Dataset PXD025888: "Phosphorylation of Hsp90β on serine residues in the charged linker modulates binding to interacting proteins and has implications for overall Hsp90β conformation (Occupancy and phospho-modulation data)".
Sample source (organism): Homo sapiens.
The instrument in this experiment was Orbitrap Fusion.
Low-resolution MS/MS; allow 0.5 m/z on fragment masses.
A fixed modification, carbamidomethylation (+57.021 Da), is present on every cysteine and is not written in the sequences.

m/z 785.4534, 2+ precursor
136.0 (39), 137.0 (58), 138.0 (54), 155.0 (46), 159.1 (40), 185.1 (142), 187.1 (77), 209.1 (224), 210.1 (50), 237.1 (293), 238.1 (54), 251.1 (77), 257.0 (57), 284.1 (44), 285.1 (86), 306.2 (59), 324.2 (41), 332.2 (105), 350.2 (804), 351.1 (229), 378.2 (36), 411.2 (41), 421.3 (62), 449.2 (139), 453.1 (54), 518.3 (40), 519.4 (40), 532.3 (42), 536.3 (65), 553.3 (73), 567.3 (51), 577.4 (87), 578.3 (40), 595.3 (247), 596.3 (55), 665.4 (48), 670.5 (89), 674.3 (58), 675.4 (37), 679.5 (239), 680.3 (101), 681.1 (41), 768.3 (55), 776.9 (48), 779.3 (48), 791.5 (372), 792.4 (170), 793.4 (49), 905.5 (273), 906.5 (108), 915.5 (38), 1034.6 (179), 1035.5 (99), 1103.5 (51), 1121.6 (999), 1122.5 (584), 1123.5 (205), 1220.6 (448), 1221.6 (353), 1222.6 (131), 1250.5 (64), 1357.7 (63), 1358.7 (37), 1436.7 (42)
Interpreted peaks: y_10 (1121.6), b_3 (350.2), y_10 iso1 (1122.5), y_11 (1220.6), y_7 (791.5), y_11 iso1 (1221.6), y_8 (905.5), y_5 (595.3), y_12(2+) (679.5), b_3 iso1 (351.1), y_9 (1034.6), y_7 iso1 (792.4), y_1 or a_2 (185.1), b_4 (449.2), y_8 iso1 (906.5), b_3-H2O (332.2), y_9 iso1 (1035.5), y_12-H2O(2+) (670.5), y_5-H2O (577.4), b_5 (536.3), a_4 (421.3), y_5 iso1 (596.3), y_10-H2O (1103.5), b_6 (665.4), b_7 (779.3), y_2 (284.1), b_5-H2O (518.3)
Leading candidate: VLHVSENPVPLTVR[Label:13C(6)15N(4)] [0.99]
Modifications: a heavy SILAC label on R14
Chemical formula: C64[13C]6H118N16[15N]4O20
Bond coverage: 8 of 13
Protein match: Leucine-rich repeat-containing protein 47 (LRRC47, Q8N1G4)
Organism: Homo sapiens
Precursor neutral mass: 1568.892 Da